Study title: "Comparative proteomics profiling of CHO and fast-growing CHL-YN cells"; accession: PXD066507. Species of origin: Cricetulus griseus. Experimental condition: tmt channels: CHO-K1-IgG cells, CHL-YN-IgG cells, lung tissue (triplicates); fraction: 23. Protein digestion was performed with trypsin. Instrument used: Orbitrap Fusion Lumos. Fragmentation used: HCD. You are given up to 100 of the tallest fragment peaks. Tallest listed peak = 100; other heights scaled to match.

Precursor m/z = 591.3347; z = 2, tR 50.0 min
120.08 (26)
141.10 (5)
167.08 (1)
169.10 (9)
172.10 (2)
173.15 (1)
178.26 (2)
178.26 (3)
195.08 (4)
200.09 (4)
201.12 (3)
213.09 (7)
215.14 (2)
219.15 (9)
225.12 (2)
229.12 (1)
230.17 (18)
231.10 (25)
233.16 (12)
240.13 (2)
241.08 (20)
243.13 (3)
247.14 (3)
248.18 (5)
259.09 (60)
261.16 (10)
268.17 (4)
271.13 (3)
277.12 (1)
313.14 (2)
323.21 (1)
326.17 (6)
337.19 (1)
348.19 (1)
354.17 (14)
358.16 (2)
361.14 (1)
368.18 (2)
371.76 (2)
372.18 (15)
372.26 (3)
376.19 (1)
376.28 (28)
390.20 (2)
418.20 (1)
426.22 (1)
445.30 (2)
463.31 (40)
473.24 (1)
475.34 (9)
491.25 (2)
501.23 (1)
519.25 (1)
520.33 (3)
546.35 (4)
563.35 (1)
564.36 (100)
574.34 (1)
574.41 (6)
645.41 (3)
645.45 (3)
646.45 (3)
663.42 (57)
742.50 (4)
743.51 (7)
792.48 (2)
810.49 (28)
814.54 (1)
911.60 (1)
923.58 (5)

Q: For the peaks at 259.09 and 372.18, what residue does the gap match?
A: Gap 113.09: leucine or isoleucine (L/I), residue mass 113.08.

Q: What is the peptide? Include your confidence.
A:
* EELFVTSK(tmt), 99%

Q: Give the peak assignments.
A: immonium F 120.08; int VT 201.12; int EL-28 215.14; int FV-28 219.15; int EL-18 225.12; whole tag 230.17; a2 231.10; int LF-28 233.16; b2-18 241.08; int EL 243.13; int FV 247.14; b2 259.09; int LF 261.16; y4-18^2 323.21; int FVT 348.19; b3-18 354.17; b3 372.18; y1 376.28; int ELF 390.20; y2-18 445.30; y2 463.31; a4 491.25; b4-18 501.23; b4 519.25; y3-18 546.35; y3 564.36; y4-18 645.41; y4 663.42; y5-18 792.48; y5 810.49; y6 923.58

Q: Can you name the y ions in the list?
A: y1, y2, y3, y4, y5 and y6.